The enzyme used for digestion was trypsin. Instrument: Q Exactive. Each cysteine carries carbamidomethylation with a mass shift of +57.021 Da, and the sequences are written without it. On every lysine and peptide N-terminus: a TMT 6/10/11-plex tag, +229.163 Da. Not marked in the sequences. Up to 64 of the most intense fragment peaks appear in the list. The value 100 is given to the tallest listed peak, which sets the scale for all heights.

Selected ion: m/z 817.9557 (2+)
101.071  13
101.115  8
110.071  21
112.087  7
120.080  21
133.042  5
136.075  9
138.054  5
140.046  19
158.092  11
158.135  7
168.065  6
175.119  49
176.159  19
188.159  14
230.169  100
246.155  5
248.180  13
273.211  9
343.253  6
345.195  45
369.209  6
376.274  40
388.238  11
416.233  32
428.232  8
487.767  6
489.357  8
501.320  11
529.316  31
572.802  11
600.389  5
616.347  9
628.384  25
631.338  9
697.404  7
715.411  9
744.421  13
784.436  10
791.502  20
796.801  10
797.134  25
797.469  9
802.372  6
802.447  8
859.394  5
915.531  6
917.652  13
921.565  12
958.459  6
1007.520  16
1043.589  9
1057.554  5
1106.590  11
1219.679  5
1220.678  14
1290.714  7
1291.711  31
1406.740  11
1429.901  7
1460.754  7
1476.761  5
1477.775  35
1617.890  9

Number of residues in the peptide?
Number of residues: 13.

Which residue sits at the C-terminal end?
It is arginine (R).

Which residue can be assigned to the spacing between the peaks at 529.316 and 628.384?
With a residue mass of 99.068, valine (V) matches the gap of 99.068.

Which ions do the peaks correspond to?
101.071 is immonium Q; 112.087 is immonium R-NH3; 120.080 is immonium F; 158.092 is y(1)-NH3; 175.119 is y(1); 230.169 is whole tag; 246.155 is y(2); 345.195 is b(1); 388.238 is a(2); 416.233 is b(2); 501.320 is a(3); 529.316 is b(3); 600.389 is a(4); 628.384 is b(4); 697.404 is b(5)-H2O; 715.411 is b(5); 784.436 is b(6)-H2O; 802.447 is b(6); 915.531 is b(7); 1007.520 is y(9); 1043.589 is b(8); 1106.590 is y(10); 1219.679 is y(11); 1290.714 is y(12)

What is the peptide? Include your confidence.
DALVSSLQFAQAR, confident

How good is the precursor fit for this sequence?
theoretical_mz=817.9568; error=-1.4 ppm.

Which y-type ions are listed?
y1, y2, y9, y10, y11 and y12.

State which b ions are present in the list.
b1, b2, b3, b4, b5, b6, b7 and b8.

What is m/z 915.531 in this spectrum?
The identity of the m/z 915.531 peak is b(7): the first 7 residues (DALVSSL), charge 1+.